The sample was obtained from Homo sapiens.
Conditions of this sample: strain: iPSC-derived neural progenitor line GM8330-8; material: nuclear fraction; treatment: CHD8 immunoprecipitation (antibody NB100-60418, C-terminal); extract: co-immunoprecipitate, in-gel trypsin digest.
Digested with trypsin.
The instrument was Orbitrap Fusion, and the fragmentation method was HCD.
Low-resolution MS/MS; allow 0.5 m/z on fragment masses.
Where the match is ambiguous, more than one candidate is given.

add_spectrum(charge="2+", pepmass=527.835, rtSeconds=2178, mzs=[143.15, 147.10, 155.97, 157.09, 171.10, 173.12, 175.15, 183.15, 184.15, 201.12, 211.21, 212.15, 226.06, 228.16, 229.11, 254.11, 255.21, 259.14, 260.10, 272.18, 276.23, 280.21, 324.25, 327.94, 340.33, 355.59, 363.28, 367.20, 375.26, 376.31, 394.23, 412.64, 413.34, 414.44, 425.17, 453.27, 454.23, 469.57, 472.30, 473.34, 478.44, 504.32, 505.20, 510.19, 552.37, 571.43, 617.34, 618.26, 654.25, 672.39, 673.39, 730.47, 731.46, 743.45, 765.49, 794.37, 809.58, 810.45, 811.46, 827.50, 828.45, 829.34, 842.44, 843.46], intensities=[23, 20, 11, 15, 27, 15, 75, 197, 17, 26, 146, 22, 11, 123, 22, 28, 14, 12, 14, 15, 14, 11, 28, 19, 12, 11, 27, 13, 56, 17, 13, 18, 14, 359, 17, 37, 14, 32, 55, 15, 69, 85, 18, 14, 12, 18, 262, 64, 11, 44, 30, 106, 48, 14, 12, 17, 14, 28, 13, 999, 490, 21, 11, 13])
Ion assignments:
827.50: y7
828.45: y7 M+1
414.44: y7²⁺
617.34: y5
211.21: b2-NH3
228.16: b2
730.47: y6
504.32: y4
175.15: y1
478.44: y8²⁺
618.26: y5 M+1
375.26: y3
731.46: y6 M+1
810.45: y7-NH3
505.20: y4 M+1
376.31: y3 M+1
811.46: y7-NH3 M+1
Top candidate: VKPLLQ[+0.9840]VTR
Match confidence: very strong, 98%
Modifications: deamidation on Q6
Formula: C48H87N13O13
Calculated mass: 1053.6546 Da
Bonds covered: 7 of 8
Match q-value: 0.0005
Measured neutral mass: 1053.655 Da
Order not fixed by the main ion series: V7-T8